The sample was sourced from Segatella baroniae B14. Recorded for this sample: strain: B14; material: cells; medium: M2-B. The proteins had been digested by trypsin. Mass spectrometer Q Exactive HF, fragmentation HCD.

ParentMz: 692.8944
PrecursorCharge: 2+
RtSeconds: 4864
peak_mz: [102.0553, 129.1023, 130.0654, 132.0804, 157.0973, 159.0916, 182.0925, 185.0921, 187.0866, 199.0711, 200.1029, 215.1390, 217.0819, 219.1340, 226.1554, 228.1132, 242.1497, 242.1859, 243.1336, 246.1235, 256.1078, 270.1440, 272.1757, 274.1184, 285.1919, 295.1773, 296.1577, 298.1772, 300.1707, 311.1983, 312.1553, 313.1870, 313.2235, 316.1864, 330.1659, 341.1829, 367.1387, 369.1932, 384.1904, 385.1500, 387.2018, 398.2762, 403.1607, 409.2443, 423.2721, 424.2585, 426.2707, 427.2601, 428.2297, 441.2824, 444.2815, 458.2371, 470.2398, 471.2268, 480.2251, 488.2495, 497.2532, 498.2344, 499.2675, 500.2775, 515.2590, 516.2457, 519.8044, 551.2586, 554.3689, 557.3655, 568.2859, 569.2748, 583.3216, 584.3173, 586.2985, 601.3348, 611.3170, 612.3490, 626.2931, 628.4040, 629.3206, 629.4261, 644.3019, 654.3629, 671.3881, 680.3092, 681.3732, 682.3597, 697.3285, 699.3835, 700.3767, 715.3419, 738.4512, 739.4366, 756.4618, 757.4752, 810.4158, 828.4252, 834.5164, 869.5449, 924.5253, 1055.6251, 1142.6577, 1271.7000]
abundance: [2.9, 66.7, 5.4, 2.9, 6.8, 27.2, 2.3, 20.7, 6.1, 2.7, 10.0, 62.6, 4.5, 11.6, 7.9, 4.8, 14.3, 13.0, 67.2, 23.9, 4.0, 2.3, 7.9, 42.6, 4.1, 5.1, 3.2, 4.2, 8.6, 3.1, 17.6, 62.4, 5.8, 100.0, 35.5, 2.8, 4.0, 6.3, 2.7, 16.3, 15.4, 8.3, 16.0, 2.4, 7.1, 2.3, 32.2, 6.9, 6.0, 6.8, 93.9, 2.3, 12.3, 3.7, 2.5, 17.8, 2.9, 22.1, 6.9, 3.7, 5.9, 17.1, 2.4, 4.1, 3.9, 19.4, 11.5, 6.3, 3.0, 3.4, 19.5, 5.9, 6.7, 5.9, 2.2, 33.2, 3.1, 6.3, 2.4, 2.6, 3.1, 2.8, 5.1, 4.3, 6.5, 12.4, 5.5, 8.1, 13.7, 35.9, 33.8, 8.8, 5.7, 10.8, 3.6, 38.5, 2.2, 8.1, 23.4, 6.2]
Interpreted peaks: 219.13 y2 +SL; 316.19 y3 +P; 444.28 y4 +K; 557.37 y5 +I; 628.40 y6 +A; 756.46 y7 +Q; 869.54 y8 +L; 1055.63 y9 +W; 1142.66 y10 +S; 1271.70 y11 +E; 243.13 b2 +IE; 330.17 b3 +S; 516.25 b4 +W; 828.43 b7 +LQA; 298.18 y3-H2O; 426.27 y4-H2O; 427.26 y4-NH3; 738.45 y7-H2O; 739.44 y7-NH3; 519.80 y9-NH3²⁺; 312.16 b3-H2O; 498.23 b4-H2O; 611.32 b5-H2O; 810.42 b7-H2O; 215.14 a2; 488.25 a4; 157.10 int. PS-CO; 185.09 int. PS; 199.07 int. ES-H2O; 200.10 int. QA; 217.08 int. ES; 226.16 int. KP; 242.15 int. LQ; 242.19 int. IK; 246.12 int. SW-CO; 256.11 int. SW-H2O; 272.18 int. WL-CO; 274.12 int. SW; 300.17 int. WL; 313.19 int. LQA; 313.22 int. AIK; 369.19 int. SWL-H2O; 385.15 int. ESW-H2O; 387.20 int. SWL; 403.16 int. ESW; 428.23 int. WLQ; 441.28 int. QAIK; 499.27 int. WLQA; 515.26 int. SWLQ; 102.06 imm(E); 159.09 imm(W)
Sequence: IESWLQAIKPSL
Certainty: confident, 99%
Modifications: none; Elemental formula: C65H105N15O18; Precursor error: -1.4 ppm; Intensity explained: 78%; Cleavages seen: 10 of 11; Protein match: Flavodoxin (PBR_2474, D8DZB4)